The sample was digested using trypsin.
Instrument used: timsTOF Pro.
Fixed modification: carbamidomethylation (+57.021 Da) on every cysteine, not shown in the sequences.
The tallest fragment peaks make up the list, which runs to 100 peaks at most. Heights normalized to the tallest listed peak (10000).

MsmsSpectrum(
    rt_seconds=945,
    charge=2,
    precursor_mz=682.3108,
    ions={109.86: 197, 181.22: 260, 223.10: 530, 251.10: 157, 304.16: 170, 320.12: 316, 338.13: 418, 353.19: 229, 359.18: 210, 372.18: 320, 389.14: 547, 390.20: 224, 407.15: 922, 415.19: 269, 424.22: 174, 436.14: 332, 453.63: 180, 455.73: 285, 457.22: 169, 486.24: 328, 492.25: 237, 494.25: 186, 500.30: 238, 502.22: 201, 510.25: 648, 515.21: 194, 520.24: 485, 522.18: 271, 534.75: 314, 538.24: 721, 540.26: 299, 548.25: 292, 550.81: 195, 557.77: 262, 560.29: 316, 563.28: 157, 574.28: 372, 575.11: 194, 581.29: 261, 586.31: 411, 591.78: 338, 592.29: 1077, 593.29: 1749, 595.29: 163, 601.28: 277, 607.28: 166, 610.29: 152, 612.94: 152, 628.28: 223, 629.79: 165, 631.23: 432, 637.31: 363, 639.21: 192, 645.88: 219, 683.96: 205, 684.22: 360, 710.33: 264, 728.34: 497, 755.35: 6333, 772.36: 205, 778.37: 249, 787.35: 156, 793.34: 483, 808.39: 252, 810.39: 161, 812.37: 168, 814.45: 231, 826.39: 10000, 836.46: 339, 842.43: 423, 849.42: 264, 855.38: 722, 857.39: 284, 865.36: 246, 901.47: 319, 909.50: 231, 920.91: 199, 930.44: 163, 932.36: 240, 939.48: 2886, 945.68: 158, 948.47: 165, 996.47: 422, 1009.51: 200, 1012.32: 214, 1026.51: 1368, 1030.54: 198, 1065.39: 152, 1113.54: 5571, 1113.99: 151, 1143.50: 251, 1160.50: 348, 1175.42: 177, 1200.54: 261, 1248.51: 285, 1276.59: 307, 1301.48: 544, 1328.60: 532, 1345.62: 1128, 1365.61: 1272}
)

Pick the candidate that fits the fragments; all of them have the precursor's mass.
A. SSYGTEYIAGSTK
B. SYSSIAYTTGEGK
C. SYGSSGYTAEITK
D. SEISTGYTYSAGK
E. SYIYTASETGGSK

The answer is SYSSIAYTTGEGK, option B. Matched b and y fragment ions: 4 for A, 13 for B, 3 for C, 3 for D and 3 for E.

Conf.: 99%
Labelled peaks: 826.39 y8; 755.35 y7; 1113.54 y11; 939.48 y9; 1026.51 y10; 592.29 y6; 407.15 b4-H2O; 855.38 b8-H2O; 538.24 b5; 510.25 a5; 520.24 b5-H2O; 338.13 b3; 574.28 y6-H2O; 1160.50 b11; 372.18 y4-H2O; 1276.59 y12; 390.20 y4; 772.36 b7; 629.79 y12-H2O^2+; 251.10 b2